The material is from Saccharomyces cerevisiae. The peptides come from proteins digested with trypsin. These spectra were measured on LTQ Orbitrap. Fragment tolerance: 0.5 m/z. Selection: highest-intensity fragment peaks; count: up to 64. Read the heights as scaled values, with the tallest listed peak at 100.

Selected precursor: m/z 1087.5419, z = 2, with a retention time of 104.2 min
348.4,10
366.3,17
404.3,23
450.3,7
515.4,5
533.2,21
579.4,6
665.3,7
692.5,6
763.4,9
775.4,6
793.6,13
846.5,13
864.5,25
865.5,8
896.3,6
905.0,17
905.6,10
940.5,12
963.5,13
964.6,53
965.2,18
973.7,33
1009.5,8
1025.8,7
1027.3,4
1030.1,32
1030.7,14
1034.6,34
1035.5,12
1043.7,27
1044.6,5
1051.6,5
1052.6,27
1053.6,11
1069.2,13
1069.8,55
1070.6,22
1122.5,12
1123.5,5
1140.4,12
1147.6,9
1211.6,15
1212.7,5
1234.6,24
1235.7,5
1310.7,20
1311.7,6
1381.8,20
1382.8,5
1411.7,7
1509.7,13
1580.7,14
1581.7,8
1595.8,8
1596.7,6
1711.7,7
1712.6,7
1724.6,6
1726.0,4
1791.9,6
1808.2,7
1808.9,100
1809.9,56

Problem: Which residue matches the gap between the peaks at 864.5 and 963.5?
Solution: The gap comes to 99.0. The residue that fits is valine (V), residue mass 99.1.

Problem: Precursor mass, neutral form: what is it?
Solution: Computed: 2173.069 Da. Method: (m/z − 1.00728) × 2.

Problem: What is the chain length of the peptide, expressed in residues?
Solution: A total of 20 residues.

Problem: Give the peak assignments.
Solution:
366.3,b3
450.3,y4
579.4,y5
665.3,b6
692.5,y6
763.4,y7
775.4,b7-H2O
793.6,b7
846.5,y8-H2O
864.5,y8
865.5,y8 isotope
905.0,y17(2+)
940.5,b8
963.5,y9
964.6,y18-H2O(2+)
973.7,y18(2+)
1009.5,b9-H2O
1030.1,y19(2+)
1034.6,y10
1035.5,y10 isotope
1122.5,b10-H2O
1147.6,y11
1211.6,b11
1212.7,b11 isotope
1234.6,y12
1235.7,y12 isotope
1310.7,b12
1311.7,b12 isotope
1381.8,y13
1382.8,y13 isotope
1411.7,b13
1509.7,y14
1580.7,y15
1581.7,y15 isotope
1595.8,b15
1596.7,b15 isotope
1791.9,y17-NH3
1808.9,y17
1809.9,y17 isotope

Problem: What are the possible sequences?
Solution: DLHPMAQFSIAVTALESESK - 99%

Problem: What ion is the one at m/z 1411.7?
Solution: That peak, m/z 1411.7, is b13: the first 13 residues (DLHPMAQFSIAVT), charge 1+.